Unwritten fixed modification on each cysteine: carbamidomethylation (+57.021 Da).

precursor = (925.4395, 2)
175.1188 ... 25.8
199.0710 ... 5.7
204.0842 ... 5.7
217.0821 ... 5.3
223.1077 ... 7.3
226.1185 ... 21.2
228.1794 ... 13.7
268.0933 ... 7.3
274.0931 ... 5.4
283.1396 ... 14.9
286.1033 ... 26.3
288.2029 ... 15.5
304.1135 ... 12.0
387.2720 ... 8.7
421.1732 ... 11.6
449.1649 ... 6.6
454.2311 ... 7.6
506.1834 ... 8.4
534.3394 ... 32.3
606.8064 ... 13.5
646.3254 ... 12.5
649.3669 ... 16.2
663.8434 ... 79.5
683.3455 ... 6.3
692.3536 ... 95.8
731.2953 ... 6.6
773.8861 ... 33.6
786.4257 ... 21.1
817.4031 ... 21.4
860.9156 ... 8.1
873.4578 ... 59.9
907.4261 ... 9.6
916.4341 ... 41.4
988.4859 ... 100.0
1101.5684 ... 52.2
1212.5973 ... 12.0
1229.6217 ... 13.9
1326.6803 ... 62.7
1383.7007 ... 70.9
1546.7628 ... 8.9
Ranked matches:
1. ESSYGPQIDSHDFVLR (0.99)
Molecular formula: C81H120N22O28 | Precursor mass error: +0.1 ppm | Backbone bonds with an ion: 15 of 15 | Neutral mass: 1848.864 Da | Residues whose order the peaks leave open: none
Interpreted peaks:
175.1188 y1 +R
288.2029 y2 +L
387.2720 y3 +V
534.3394 y4 +F
649.3669 y5 +D
786.4257 y6 +H
873.4578 y7 +S
988.4859 y8 +D
1101.5684 y9 +I
1229.6217 y10 +Q
1326.6803 y11 +P
663.8434 y11^2+
1383.7007 y12 +G
692.3536 y12^2+
1546.7628 y13 +Y
773.8861 y13^2+
817.4031 y14^2+ +S
860.9156 y15^2+ +S
217.0821 b2 +ES
304.1135 b3 +S
1212.5973 y10-NH3
606.8064 y10-NH3^2+
683.3455 y12-H2O^2+
199.0710 b2-H2O
286.1033 b3-H2O
449.1649 b4-H2O
506.1834 b5-H2O
731.2953 b7-H2O
916.4341 precursor-H2O^2+
226.1185 int. PQ
283.1396 int. GPQ
454.2311 int. PQID

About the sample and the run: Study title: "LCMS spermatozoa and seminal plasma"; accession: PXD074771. Source species: Equus caballus. The sample: material: seminal plasma. For digestion, trypsin was used. Instrument and fragmentation method: Q Exactive HF, HCD.